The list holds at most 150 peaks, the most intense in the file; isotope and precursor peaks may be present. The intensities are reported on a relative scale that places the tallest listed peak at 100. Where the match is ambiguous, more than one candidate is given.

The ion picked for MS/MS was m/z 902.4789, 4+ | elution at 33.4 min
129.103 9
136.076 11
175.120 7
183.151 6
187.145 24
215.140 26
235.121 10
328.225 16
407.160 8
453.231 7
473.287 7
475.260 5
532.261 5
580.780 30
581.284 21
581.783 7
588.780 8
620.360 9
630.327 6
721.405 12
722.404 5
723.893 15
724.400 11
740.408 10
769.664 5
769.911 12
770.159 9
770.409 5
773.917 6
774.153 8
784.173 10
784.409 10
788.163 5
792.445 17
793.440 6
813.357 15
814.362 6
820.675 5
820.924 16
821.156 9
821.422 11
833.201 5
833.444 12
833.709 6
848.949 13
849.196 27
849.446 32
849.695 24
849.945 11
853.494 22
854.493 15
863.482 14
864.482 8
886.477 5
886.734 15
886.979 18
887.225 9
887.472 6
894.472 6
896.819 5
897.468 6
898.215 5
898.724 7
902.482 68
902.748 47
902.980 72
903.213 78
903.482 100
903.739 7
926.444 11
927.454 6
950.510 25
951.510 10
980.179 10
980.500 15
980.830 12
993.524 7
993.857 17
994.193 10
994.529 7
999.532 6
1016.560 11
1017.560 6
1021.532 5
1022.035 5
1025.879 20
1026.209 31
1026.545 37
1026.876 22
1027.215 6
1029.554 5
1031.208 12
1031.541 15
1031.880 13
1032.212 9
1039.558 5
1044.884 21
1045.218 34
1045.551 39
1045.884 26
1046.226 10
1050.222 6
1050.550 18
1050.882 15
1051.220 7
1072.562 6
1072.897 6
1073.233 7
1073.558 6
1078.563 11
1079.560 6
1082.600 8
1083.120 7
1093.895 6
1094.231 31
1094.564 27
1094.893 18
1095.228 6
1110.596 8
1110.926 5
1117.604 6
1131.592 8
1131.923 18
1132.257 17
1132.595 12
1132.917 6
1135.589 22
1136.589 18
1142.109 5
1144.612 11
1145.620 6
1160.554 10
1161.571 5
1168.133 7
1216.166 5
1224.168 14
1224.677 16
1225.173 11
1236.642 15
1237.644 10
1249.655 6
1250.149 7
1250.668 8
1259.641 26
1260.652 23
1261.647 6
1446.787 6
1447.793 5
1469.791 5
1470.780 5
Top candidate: TILM(+15.99)GPPGAGKGTQAAVLVDRFHIPHISTGDMFR (90%)
Precursor error: +7.4 ppm; Matched intensity: 41%; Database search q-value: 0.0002; Species: Acididesulfobacillus acetoxydans; Observed mass: 3605.886 Da; Order not shown by the fragments: T1-I2, P7-K11, G12-I24, S28-D31, M32-F33
Fragment annotation:
- y1, 175.120
- y3, 453.231
- y7, 813.357
- y8, 926.444
- y9++, 532.261
- y10, 1160.554
- y10++, 580.780
- y28+++, 993.524
- y29+++, 1025.879
- y30+++, 1044.884
- y31+++, 1093.895
- y31++++, 820.675
- y32+++, 1131.592
- y32++++, 848.949
- b2, 215.140
- b3, 328.225
- b4, 475.260
- b11, 1039.558
- b24++, 1224.168
- b26+++, 894.472
- b12-H2O, 1078.563
- b21-H2O++, 1016.560
- a2, 187.145
- p-CH4SO++++, 886.477
- p-NH3++++, 898.215
- p++++, 902.482
- y10++ M+1, 581.284
- y10++ M+2, 581.783
- y7 M+1, 814.362
- y31++++ M+1, 820.924
- y32++++ M+1, 849.196
- y32++++ M+2, 849.446
- y32++++ M+3, 849.695
- p-CH4SO++++ M+1, 886.734
- p-CH4SO++++ M+2, 886.979
- p-CH4SO++++ M+3, 887.225
- y8 M+1, 927.454
- y28+++ M+1, 993.857
- y28+++ M+2, 994.193
- y28+++ M+3, 994.529
- y29+++ M+1, 1026.209
- y29+++ M+2, 1026.545
- y29+++ M+3, 1026.876
- y30+++ M+1, 1045.218
- y30+++ M+2, 1045.551
- y30+++ M+3, 1045.884
- b12-H2O M+1, 1079.560
- y32+++ M+1, 1131.923
- y32+++ M+2, 1132.257
- y32+++ M+3, 1132.595
- b24++ M+1, 1224.677
- b24++ M+2, 1225.173
Further peaks fit a co-eluting peptide: QRVENLLYQDPLTGQSAATFANIR, 3+, precursor 902.48. Ions: y4 473.287, y6 721.405, b6 740.408, y7 792.445, b7 853.494, y8 863.482, y9 950.510, y11 1135.589, b9 1144.612, y12 1236.642, b10 1259.641, y14 1446.787, b12 1469.791

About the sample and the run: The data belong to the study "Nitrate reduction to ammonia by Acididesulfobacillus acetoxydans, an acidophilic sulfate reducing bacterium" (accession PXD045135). The material is from Acididesulfobacillus acetoxydans. Experimental condition: strain: DSM 29876; material: cells; medium: anoxic basal medium with glycerol and yeast extract; time: mid-exponential phase; treatment: sulfate as electron acceptor (20 mM sulfate). Digestion was done with trypsin. Recorded with HCD fragmentation (instrument: Orbitrap Exploris 480).